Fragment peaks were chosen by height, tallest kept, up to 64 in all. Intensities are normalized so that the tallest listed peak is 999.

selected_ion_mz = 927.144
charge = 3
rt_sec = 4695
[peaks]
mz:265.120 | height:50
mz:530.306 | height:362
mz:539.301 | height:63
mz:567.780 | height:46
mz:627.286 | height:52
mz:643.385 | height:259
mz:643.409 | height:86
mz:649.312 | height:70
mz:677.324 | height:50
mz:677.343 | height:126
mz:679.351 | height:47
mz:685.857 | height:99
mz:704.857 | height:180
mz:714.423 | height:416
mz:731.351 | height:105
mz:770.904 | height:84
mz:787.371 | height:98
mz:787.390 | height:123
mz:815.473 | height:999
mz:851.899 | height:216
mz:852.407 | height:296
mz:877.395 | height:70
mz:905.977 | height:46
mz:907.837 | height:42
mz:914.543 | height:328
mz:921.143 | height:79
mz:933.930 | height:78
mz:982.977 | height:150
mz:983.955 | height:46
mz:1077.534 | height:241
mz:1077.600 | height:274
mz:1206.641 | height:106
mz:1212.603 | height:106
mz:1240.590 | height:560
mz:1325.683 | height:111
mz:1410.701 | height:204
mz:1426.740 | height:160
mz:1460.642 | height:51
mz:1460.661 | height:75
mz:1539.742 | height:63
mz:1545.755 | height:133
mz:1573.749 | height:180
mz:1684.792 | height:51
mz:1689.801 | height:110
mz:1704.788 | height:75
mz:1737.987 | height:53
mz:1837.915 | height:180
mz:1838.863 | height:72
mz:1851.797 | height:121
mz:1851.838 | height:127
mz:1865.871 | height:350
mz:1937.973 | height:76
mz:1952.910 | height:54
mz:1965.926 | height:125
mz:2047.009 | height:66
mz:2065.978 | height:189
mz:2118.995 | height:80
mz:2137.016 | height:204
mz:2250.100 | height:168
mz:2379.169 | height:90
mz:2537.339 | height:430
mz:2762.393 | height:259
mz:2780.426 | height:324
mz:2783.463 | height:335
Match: IPSKM(+15.99)DFELYLGYEYVTALQNLR, probability 0.99
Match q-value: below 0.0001 | Taxon: Bos taurus | Precursor neutral mass: 2778.410 Da
Explained peaks:
815.473 y7
1240.590 b10
714.423 y6
530.306 y4
1865.871 b15
914.543 y8
852.407 b14^2 isotope
1077.600 y9
643.385 y5
1077.534 b9
851.899 b14^2
1410.701 b12
2137.016 b18
2065.978 b17
1573.749 b13
704.857 y12-H2O^2
2250.100 b19
1426.740 y12
982.977 b16^2
1545.755 a13
677.343 b11^2
787.390 b13^2
1212.603 a10
1206.641 y10
2118.995 b18-H2O
921.143 prec-H2O^3
539.301 y9^2
1684.792 b14-H2O

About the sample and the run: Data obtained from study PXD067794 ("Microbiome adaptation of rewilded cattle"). Biological source: Bos taurus. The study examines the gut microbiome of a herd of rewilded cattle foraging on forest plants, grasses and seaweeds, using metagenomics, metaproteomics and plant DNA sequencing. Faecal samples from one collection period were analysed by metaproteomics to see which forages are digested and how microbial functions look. Experimental condition: material: feces; setting: rewilded free-ranging herd, forest and coastal foraging; extract: microbial cell protein, in-gel tryptic digest. The proteins underwent trypsin digestion. Instrument | timsTOF Pro.